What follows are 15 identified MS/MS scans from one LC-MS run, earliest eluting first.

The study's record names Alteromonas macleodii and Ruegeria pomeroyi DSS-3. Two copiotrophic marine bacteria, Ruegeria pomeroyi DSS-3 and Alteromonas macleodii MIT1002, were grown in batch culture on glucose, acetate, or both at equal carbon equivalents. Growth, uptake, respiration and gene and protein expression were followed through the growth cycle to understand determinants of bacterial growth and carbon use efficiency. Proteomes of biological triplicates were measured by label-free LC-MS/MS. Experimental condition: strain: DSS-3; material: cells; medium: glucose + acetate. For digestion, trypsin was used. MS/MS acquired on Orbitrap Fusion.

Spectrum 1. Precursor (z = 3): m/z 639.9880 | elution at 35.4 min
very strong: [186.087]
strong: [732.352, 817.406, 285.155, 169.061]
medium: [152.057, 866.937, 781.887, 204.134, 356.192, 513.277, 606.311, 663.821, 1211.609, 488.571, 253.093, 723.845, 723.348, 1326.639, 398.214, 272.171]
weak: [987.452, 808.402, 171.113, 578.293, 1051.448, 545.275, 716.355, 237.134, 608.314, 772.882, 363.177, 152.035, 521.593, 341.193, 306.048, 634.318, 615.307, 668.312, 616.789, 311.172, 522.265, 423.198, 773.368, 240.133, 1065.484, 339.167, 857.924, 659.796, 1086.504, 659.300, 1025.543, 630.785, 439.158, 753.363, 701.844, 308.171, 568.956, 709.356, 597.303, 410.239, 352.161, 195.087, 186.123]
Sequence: GQVAVHDGEIRTQEGHGK
Estimated confidence: near certain, 99%
Bonds covered: 10 of 17
Ions assigned:
* 169.061 = b2-NH3
* 171.113 = VA internal
* 186.087 = b2
* 186.123 = y2-H2O
* 195.087 = GH internal
* 204.134 = y2
* 237.134 = VH internal
* 253.093 = HD internal
* 285.155 = b3
* 308.171 = AVH internal
* 339.167 = b4-NH3
* 341.193 = y3
* 352.161 = VHD internal
* 356.192 = b4
* 398.214 = y4
* 423.198 = AVHD internal
* 439.158 = HDGE internal
* 513.277 = y9++
* 545.275 = y15+++
* 578.293 = y16+++
* 597.303 = y11-H2O++
* 606.311 = y11++
* 634.318 = prec-NH3+++
* 663.821 = y12++
* 723.348 = y13-H2O++
* 723.845 = y13-NH3++
* 732.352 = y13++
* 772.882 = y14-H2O++
* 773.368 = y14-NH3++
* 781.887 = y14++
* 808.402 = y15-H2O++
* 817.406 = y15++
* 866.937 = y16++
* 1025.543 = y9
* 1211.609 = y11
* 1326.639 = y12

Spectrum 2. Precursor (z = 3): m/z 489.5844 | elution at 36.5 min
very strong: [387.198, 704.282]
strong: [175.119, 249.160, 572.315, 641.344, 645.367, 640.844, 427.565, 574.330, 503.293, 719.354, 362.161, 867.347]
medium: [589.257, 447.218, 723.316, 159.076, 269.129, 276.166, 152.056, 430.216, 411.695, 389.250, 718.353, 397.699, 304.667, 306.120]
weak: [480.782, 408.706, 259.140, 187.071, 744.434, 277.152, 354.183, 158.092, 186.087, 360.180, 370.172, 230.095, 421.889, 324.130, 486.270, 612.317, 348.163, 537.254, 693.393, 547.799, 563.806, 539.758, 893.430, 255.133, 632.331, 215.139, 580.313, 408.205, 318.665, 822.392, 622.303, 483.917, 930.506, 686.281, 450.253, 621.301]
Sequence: GEHGRGEVAANLTR
Estimated confidence: near certain, 99%
Bonds covered: 10 of 13
Ions assigned:
* 158.092 = y1-NH3
* 159.076 = a2
* 175.119 = y1
* 186.087 = AN internal
* 187.071 = b2
* 215.139 = LT internal
* 259.140 = y2-NH3
* 269.129 = b5++
* 276.166 = y2
* 306.120 = b3-H2O
* 324.130 = b3
* 362.161 = b7++
* 389.250 = y3
* 411.695 = b8++
* 427.565 = y12+++
* 447.218 = b9++
* 486.270 = y4-NH3
* 503.293 = y4
* 537.254 = b5
* 539.758 = b11++
* 563.806 = y11-NH3++
* 572.315 = y11++
* 574.330 = y5
* 632.331 = y12-NH3++
* 640.844 = y12++
* 641.344 = y12++ iso1
* 645.367 = y6
* 723.316 = b7
* 744.434 = y7
* 822.392 = b8
* 893.430 = b9
* 930.506 = y9

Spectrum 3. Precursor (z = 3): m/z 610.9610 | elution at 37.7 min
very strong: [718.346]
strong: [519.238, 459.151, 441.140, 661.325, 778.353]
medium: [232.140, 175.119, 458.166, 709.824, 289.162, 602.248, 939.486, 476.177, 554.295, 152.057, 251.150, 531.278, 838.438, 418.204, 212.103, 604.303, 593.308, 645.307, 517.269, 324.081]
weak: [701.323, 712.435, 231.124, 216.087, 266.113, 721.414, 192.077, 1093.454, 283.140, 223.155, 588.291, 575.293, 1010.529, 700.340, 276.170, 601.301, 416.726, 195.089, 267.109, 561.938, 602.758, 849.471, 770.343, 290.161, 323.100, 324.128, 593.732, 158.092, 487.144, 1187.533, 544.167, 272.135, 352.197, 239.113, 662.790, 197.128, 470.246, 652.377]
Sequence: FKHENAEC(+57.02)VVNRDGR
Estimated confidence: very likely, 90%
Bonds covered: 6 of 14
Ions assigned:
* 158.092 = y1-NH3
* 175.119 = y1
* 232.140 = y2
* 276.170 = b2
* 519.238 = y13+++
* 561.938 = y14+++
* 645.307 = y11++
* 709.824 = y12++
* 778.353 = y13++

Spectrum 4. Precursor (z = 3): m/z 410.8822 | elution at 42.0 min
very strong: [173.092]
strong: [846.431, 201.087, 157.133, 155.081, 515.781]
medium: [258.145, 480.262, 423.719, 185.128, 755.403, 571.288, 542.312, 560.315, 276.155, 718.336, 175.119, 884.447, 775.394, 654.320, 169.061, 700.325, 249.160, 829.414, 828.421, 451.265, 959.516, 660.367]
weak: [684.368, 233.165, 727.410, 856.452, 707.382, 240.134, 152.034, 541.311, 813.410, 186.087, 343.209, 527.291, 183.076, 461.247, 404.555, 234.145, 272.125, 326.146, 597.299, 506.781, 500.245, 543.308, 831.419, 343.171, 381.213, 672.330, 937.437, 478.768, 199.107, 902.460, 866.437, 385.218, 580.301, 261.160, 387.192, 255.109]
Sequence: AEALADRVEEK
Estimated confidence: near certain, 99%
Bonds covered: 7 of 10
Ions assigned:
* 157.133 = AL-CO internal
* 173.092 = a2
* 183.076 = b2-H2O
* 185.128 = AL internal
* 201.087 = b2
* 258.145 = y2-H2O
* 272.125 = b3
* 276.155 = y2
* 343.171 = ADR internal
* 385.218 = RVE internal
* 387.192 = y3-H2O
* 423.719 = y7++
* 480.262 = y8++
* 500.245 = DRVE internal
* 515.781 = y9++
* 580.301 = y10++
* 660.367 = y5
* 775.394 = y6
* 828.421 = y7-H2O
* 846.431 = y7
* 959.516 = y8

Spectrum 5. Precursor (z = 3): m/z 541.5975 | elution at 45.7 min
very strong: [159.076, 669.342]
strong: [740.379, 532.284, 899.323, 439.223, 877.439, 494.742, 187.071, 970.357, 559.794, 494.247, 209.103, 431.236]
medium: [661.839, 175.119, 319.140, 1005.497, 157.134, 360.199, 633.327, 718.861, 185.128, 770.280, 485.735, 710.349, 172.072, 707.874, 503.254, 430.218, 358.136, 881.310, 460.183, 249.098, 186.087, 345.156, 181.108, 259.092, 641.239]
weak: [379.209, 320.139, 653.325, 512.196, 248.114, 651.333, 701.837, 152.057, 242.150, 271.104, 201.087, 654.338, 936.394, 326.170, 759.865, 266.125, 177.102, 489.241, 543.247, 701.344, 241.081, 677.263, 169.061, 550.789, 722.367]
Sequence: DANGFIQHAHTAGGAR
Estimated confidence: near certain, 99%
Bonds covered: 12 of 15
Ions assigned:
* 159.076 = a2
* 169.061 = b2-H2O
* 172.072 = NG internal
* 175.119 = y1
* 181.108 = HA-CO internal
* 186.087 = AN internal
* 187.071 = b2
* 209.103 = HA internal
* 242.150 = IQ internal
* 266.125 = QH internal
* 319.140 = NGF internal
* 326.170 = y7-H2O++
* 358.136 = b4
* 360.199 = y4
* 379.209 = IQH internal
* 430.218 = y9-H2O++
* 431.236 = y5
* 439.223 = y9++
* 494.247 = y10-H2O++
* 494.742 = y10-NH3++
* 503.254 = y10++
* 532.284 = y6
* 550.789 = y11-H2O++
* 559.794 = y11++
* 633.327 = y12++
* 651.333 = y7-H2O
* 653.325 = y13-NH3++
* 661.839 = y13++
* 669.342 = y7
* 710.349 = y14-NH3++
* 718.861 = y14++
* 722.367 = y8-H2O
* 740.379 = y8
* 877.439 = y9
* 1005.497 = y10

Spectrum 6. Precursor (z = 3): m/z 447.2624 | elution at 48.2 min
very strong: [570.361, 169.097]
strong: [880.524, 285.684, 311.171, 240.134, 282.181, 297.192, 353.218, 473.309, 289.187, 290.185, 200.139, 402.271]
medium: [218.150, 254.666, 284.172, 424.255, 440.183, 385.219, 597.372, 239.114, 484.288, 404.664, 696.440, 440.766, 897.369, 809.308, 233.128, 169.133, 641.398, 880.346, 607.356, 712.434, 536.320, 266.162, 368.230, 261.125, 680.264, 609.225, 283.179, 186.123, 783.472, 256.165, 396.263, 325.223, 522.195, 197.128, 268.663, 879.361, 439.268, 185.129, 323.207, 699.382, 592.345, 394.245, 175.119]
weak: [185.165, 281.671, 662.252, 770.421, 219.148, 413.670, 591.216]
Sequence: YPAKPAAAPALAAK
Estimated confidence: near certain, 99%
Bonds covered: 10 of 13
Ions assigned:
* 200.139 = y2-H2O
* 218.150 = y2
* 233.128 = a2
* 240.134 = PAA internal
* 256.165 = ALA internal
* 261.125 = b2
* 282.181 = PAL internal
* 285.684 = y6++
* 289.187 = y3
* 297.192 = PAK internal
* 311.171 = PAAA internal
* 353.218 = APAL internal
* 368.230 = AKPA internal
* 394.245 = PAKP internal
* 402.271 = y4
* 424.255 = PALAA internal
* 440.766 = y10++
* 473.309 = y5
* 536.320 = PAKPAA internal
* 570.361 = y6
* 641.398 = y7
* 699.382 = b7
* 712.434 = y8
* 770.421 = b8
* 783.472 = y9
* 880.524 = y10
Another precursor seems to contribute: QTGHDSAEAPVVIVTHK, charge 4, m/z 447.99; its peaks: y2 284.172, y3 385.219, y4 484.288, y5 597.372, y6 696.440, b9 897.369

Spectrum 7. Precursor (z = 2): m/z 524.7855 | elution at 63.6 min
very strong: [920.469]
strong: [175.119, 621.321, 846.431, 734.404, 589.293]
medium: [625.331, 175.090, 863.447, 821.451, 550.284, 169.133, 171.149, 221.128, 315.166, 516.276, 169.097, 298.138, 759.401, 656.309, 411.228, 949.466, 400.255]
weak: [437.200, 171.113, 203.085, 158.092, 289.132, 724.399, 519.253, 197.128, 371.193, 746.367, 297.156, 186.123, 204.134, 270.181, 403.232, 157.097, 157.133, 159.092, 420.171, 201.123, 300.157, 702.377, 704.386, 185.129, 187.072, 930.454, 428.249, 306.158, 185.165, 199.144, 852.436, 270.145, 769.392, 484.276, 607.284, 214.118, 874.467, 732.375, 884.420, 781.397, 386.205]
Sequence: KGEIALMMR
Estimated confidence: near certain, 99%
Bonds covered: 8 of 8
Ions assigned:
* 157.133 = IA-CO internal
* 158.092 = y1-NH3
* 169.097 = b2-NH3
* 175.119 = y1
* 185.129 = IA internal
* 186.123 = b2
* 187.072 = GE internal
* 289.132 = y2-NH3
* 297.156 = b3-H2O
* 298.138 = b3-NH3
* 300.157 = GEI internal
* 306.158 = y2
* 315.166 = b3
* 371.193 = GEIA internal
* 400.255 = a4
* 411.228 = b4-NH3
* 420.171 = y3-NH3
* 428.249 = b4
* 437.200 = y3
* 516.276 = prec-NH3++
* 550.284 = y4
* 621.321 = y5
* 734.404 = y6
* 863.447 = y7
* 920.469 = y8
Another precursor seems to contribute: VVTFDEDIHTEGGR, charge 3, m/z 525.59; its peaks: b2 199.144, y5 519.253, y6 656.309, y7 769.392, y8 884.420

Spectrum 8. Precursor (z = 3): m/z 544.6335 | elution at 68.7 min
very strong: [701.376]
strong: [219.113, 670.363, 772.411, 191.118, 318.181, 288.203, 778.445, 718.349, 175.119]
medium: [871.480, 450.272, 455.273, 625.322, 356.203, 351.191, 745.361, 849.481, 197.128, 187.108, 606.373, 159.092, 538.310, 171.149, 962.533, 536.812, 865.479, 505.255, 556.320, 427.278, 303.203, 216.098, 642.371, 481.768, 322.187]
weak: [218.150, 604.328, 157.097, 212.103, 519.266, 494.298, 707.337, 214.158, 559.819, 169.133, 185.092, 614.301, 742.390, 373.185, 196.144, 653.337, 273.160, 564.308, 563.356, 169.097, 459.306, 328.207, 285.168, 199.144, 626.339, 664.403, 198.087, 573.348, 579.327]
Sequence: RQAVTNPSNTIFGVK
Estimated confidence: near certain, 99%
Bonds covered: 11 of 14
Ions assigned:
* 285.168 = b2
* 303.203 = y3
* 318.181 = IFG internal
* 328.207 = a3
* 356.203 = b3
* 427.278 = a4
* 450.272 = y4
* 455.273 = b4
* 481.768 = y9++
* 538.310 = b5-H2O
* 556.320 = b5
* 563.356 = y5
* 642.371 = a6
* 653.337 = b6-NH3
* 664.403 = y6
* 670.363 = b6
* 778.445 = y7
* 865.479 = y8
* 962.533 = y9

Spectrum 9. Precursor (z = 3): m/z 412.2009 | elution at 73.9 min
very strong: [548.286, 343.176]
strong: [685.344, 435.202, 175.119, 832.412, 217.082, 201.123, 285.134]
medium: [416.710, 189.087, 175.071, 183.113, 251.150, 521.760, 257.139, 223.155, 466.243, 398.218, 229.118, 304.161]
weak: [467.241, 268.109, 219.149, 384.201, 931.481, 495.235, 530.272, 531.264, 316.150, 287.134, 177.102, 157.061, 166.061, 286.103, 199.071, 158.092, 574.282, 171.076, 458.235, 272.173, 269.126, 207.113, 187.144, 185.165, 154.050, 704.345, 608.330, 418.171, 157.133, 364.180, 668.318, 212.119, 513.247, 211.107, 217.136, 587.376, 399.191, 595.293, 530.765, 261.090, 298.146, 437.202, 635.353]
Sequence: SSEVFHLMER
Estimated confidence: near certain, 99%
Bonds covered: 9 of 9
Ions assigned:
* 157.061 = b2-H2O
* 158.092 = y1-NH3
* 175.071 = b2
* 175.119 = y1
* 189.087 = SE-CO internal
* 199.071 = SE-H2O internal
* 201.123 = EV-CO internal
* 211.107 = EV-H2O internal
* 217.082 = SE internal
* 223.155 = HL-CO internal
* 229.118 = EV internal
* 251.150 = HL internal
* 257.139 = FH-CO internal
* 261.090 = ME internal
* 285.134 = FH internal
* 286.103 = b3-H2O
* 287.134 = y2-NH3
* 304.161 = y2
* 316.150 = SEV internal
* 343.176 = y5++
* 384.201 = VFH internal
* 398.218 = FHL internal
* 416.710 = y6++
* 418.171 = y3-NH3
* 435.202 = y3
* 466.243 = y7++
* 513.247 = EVFH internal
* 521.760 = y8-H2O++
* 530.272 = y4-H2O
* 530.765 = y8++
* 531.264 = y4-NH3
* 548.286 = y4
* 574.282 = y9++
* 668.318 = y5-NH3
* 685.344 = y5
* 832.412 = y6
* 931.481 = y7

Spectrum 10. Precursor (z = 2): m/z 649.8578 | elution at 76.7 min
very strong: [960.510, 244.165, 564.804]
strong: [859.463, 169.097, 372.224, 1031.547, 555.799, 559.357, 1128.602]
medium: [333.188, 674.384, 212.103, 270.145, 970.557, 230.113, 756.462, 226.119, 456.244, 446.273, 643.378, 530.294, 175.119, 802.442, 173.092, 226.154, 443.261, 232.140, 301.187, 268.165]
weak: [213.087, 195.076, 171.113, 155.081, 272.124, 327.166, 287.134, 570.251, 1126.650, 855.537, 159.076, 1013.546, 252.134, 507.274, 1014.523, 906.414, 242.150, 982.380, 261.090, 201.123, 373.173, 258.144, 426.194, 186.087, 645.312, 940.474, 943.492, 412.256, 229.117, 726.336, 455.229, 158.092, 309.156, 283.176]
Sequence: GLPATGQDLITGR
Estimated confidence: near certain, 99%
Bonds covered: 11 of 12
Ions assigned:
* 158.092 = y1-NH3
* 159.076 = TG internal
* 169.097 = PA internal
* 171.113 = b2
* 175.119 = y1
* 186.087 = GQ internal
* 201.123 = DL-CO internal
* 229.117 = DL internal
* 232.140 = y2
* 252.134 = PAT-H2O internal
* 268.165 = b3
* 270.145 = PAT internal
* 287.134 = TGQ internal
* 327.166 = PATG internal
* 333.188 = y3
* 446.273 = y4
* 507.274 = y10-H2O++
* 555.799 = y11-H2O++
* 559.357 = y5
* 564.804 = y11++
* 570.251 = PATGQD internal
* 674.384 = y6
* 802.442 = y7
* 859.463 = y8
* 943.492 = y9-NH3
* 960.510 = y9
* 1013.546 = y10-H2O
* 1014.523 = y10-NH3
* 1031.547 = y10
* 1128.602 = y11
Another precursor seems to contribute: ATGVDVLISAPQK, charge 2, m/z 649.87; its peaks: b2 173.092, b3 230.113, y3 372.224, y4 443.261, y5 530.294, y6 643.378, y7 756.462, y9 970.557, y11 1126.650

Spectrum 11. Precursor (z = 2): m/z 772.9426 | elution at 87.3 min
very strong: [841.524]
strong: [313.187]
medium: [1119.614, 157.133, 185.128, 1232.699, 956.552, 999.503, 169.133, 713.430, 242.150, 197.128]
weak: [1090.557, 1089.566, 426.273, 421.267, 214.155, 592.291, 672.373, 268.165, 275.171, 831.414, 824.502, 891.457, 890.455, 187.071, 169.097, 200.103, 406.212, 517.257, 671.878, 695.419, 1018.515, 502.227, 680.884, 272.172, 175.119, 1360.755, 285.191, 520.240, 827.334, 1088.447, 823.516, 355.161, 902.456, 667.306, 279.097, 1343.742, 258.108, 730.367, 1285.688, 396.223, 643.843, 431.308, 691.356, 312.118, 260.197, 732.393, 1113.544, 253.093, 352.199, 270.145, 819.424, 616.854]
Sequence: ALQLYDPSLRGALK
Estimated confidence: very likely, 90%
Bonds covered: 6 of 13
Ions assigned:
* 157.133 = a2
* 185.128 = b2
* 214.155 = LQ-CO internal
* 242.150 = LQ internal
* 260.197 = y2
* 279.097 = YD internal
* 285.191 = a3
* 313.187 = b3
* 421.267 = y8++
* 426.273 = b4
* 520.240 = QLYD internal
* 616.854 = y11++
* 671.878 = y12-H2O++
* 672.373 = y12-NH3++
* 680.884 = y12++
* 823.516 = y8-H2O
* 824.502 = y8-NH3
* 841.524 = y8
* 956.552 = y9
* 1119.614 = y10
* 1232.699 = y11
* 1285.688 = b12
* 1343.742 = y12-NH3
* 1360.755 = y12
Another precursor seems to contribute: TIHDAEC(+57.02)FNLNPATNVMNPR, charge 3, m/z 772.03; its peaks: y1 175.119, y2 272.172, b3 352.199, y4 517.257, b6 667.306, y6 730.367, b7 827.334, y7 831.414, y8 902.456, y9 999.503, b9 1088.447, y10 1113.544

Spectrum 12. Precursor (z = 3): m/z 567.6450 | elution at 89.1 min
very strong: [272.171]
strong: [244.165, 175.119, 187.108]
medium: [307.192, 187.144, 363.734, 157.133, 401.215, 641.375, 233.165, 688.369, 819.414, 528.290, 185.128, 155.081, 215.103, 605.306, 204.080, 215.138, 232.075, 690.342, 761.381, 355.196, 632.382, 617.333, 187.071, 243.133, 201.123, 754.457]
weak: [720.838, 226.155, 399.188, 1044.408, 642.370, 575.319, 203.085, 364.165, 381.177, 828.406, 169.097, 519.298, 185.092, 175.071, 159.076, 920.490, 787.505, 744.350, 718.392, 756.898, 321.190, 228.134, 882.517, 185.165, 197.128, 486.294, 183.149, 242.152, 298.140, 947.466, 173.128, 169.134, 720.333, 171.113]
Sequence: KRNEILQMAMLEPK
Estimated confidence: near certain, 99%
Bonds covered: 9 of 13
Ions assigned:
* 187.108 = y3++
* 226.155 = y2-H2O
* 244.165 = y2
* 321.190 = b5++
* 355.196 = y3-H2O
* 486.294 = y4
* 528.290 = b4
* 617.333 = y5
* 641.375 = b5
* 688.369 = y6
* 754.457 = b6
* 819.414 = y7
* 882.517 = b7
* 947.466 = y8

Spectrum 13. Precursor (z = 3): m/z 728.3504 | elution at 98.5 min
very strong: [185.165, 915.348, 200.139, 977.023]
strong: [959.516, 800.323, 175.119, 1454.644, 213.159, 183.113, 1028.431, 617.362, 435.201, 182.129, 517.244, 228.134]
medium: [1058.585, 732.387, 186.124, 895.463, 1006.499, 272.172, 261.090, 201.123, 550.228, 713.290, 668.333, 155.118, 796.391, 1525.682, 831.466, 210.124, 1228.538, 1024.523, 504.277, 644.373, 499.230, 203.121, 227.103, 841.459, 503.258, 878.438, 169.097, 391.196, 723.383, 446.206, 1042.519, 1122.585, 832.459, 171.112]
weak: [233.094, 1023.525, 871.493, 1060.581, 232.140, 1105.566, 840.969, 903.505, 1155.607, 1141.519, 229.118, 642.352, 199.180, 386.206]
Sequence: LVMEGKAPESLLDSYDMER
Estimated confidence: near certain, 99%
Bonds covered: 12 of 18
Ions assigned:
* 175.119 = y1
* 185.165 = a2
* 213.159 = b2
* 386.206 = EGKA internal
* 435.201 = y3
* 446.206 = MEGK internal
* 550.228 = y4
* 713.290 = y5
* 800.323 = y6
* 915.348 = y7
* 1028.431 = y8
* 1042.519 = b10
* 1141.519 = y9
* 1155.607 = b11
* 1228.538 = y10
* 1454.644 = y12
* 1525.682 = y13
Another precursor seems to contribute: QVPIREGDQVVGAVDLISER, charge 3, m/z 727.39; its peaks: b2 228.134, y4 504.277, y5 617.362, y6 732.387, b8 895.463, y9 959.516, b9 1023.525, y10 1058.585, b10 1122.585

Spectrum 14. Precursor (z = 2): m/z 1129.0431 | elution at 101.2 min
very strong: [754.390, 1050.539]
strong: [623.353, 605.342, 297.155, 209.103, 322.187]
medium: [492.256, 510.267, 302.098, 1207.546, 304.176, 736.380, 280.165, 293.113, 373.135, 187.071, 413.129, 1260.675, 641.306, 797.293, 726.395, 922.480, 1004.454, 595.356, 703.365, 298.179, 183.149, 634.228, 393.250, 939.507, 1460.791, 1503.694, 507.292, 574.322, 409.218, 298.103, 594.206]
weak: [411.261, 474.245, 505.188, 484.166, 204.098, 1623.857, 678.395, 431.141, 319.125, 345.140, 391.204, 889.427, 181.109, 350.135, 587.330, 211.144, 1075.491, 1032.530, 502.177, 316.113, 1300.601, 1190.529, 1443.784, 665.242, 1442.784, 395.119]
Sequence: HAISTIMPAQPISLYEGEDAN
Estimated confidence: near certain, 99%
Bonds covered: 14 of 20
Ions assigned:
* 181.109 = a2
* 183.149 = PI-CO internal
* 187.071 = y2-NH3
* 204.098 = y2
* 209.103 = b2
* 211.144 = PI internal
* 293.113 = YE internal
* 297.155 = PAQ internal
* 298.103 = EGE-H2O internal
* 302.098 = y3-NH3
* 304.176 = b3-H2O
* 316.113 = EGE internal
* 319.125 = y3
* 322.187 = b3
* 350.135 = YEG internal
* 373.135 = GEDA internal
* 391.204 = b4-H2O
* 409.218 = b4
* 411.261 = PISL internal
* 431.141 = y4-NH3
* 492.256 = b5-H2O
* 505.188 = y5
* 507.292 = PAQPI internal
* 510.267 = b5
* 574.322 = PISLY internal
* 595.356 = a6
* 605.342 = b6-H2O
* 623.353 = b6
* 634.228 = y6
* 703.365 = PISLYE internal
* 726.395 = a7
* 736.380 = b7-H2O
* 754.390 = b7
* 797.293 = y7
* 922.480 = b9
* 1032.530 = b10-H2O
* 1050.539 = b10
* 1190.529 = y11-NH3
* 1207.546 = y11
* 1260.675 = b12
* 1442.784 = b14-H2O
* 1443.784 = b14-H2O iso1
* 1460.791 = b14
* 1503.694 = y14
* 1623.857 = b15

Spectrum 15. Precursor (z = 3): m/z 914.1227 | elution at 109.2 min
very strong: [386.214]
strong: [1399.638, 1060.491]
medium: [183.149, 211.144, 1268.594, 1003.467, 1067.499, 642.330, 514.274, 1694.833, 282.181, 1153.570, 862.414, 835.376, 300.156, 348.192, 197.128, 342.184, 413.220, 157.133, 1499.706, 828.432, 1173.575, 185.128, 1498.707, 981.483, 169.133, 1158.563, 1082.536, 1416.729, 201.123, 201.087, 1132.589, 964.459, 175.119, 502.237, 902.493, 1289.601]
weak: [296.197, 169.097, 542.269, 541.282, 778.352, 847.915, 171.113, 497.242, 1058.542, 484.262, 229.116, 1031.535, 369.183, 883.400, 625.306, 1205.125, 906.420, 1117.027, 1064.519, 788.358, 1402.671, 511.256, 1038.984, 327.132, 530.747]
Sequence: ALPIMAQTGYPVVMDATH(+15.99)SVQQPGGR
Estimated confidence: near certain, 99%
Bonds covered: 14 of 25
Ions assigned:
* 157.133 = a2
* 169.133 = PV-CO internal
* 175.119 = y1
* 183.149 = LP-CO internal
* 185.128 = b2
* 197.128 = PV internal
* 211.144 = LP internal
* 282.181 = b3
* 296.197 = PVV internal
* 342.184 = PIM internal
* 386.214 = y4
* 413.220 = PIMA internal
* 497.242 = y5-NH3
* 514.274 = y5
* 541.282 = PIMAQ internal
* 625.306 = y6-NH3
* 642.330 = y6
* 828.432 = y8
* 847.915 = y16++
* 964.459 = y9-NH3
* 981.483 = y9
* 1064.519 = y10-H2O
* 1082.536 = y10
* 1153.570 = y11
* 1268.594 = y12
* 1399.638 = y13
* 1498.707 = y14
* 1499.706 = y14 iso1
* 1694.833 = y16
Another precursor seems to contribute: AEVIGNLTEGQTVDGVVK, charge 2, m/z 914.99; its peaks: b2 201.087, b3 300.156, y9 902.493, y10 1031.535, y11 1132.589, y14 1416.729